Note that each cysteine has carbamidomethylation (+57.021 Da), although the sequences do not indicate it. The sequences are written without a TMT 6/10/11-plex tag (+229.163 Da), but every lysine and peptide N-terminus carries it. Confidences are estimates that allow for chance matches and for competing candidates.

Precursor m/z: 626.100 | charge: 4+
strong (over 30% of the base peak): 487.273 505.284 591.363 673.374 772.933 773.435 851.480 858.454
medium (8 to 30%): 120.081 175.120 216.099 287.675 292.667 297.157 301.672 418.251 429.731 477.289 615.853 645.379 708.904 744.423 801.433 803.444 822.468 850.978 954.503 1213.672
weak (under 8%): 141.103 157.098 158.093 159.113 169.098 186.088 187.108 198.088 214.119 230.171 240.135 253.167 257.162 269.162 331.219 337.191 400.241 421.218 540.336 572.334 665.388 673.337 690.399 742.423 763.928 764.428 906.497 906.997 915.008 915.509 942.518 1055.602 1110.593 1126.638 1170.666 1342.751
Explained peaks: 175.120 -> y1; 591.363 -> y5; 803.444 -> y7; 572.334 -> y10++; 615.853 -> y11++; 665.388 -> y12++; 708.904 -> y13++; 744.423 -> y14++; 772.933 -> y15++; 822.468 -> y16++; 850.978 -> y17++; 915.008 -> y18++; 331.219 -> b1; 418.251 -> b2; 505.284 -> b3; 673.374 -> b5; 801.433 -> b6; 858.454 -> b7; 158.093 -> y1-NH3; 257.162 -> y2-NH3; 287.675 -> y5-NH3++; 942.518 -> y8-NH3; 1055.602 -> y9-NH3; 1126.638 -> y10-NH3; 1213.672 -> y11-NH3; 763.928 -> y15-H2O++; 906.497 -> y18-NH3++; 400.241 -> b2-H2O; 487.273 -> b3-H2O; 477.289 -> a3; 645.379 -> a5; 773.435 -> a6; 141.103 -> PA-CO internal; 157.098 -> GV internal; 159.113 -> SV-CO internal; 169.098 -> PA internal; 186.088 -> QG internal; 187.108 -> SV internal; 198.088 -> GAS-H2O internal; 214.119 -> GVG internal; 216.099 -> GAS internal; 297.157 -> PAQ internal; 120.081 -> imm(F); 230.171 -> cleaved tag; 764.428 -> y15-H2O++ isotope; 851.480 -> y17++ isotope; 906.997 -> y18-NH3++ isotope; 915.509 -> y18++ isotope
Putative peptide: TSSPAQGVGASVSALRPDLGFVR (confident, 99%)
Matched intensity: 88% | Backbone bonds with an ion: 15 of 22 | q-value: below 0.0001 | Protein match: Plasmolipin (Pllp, Q9DCU2) | Species: Mus musculus | Precursor neutral mass: 2500.371 Da | Stretches of unproven order: P4-A5, A14-R16, P17-D18, L19-V22

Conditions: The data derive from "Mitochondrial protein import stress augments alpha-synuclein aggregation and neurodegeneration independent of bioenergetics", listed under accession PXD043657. Species sampled: Mus musculus. The sample: material: spinal cord, Triton X-100 insoluble fraction; extract: 0.5% Triton X-100 insoluble fraction. Protease used: trypsin. These spectra were measured on Orbitrap Fusion Lumos.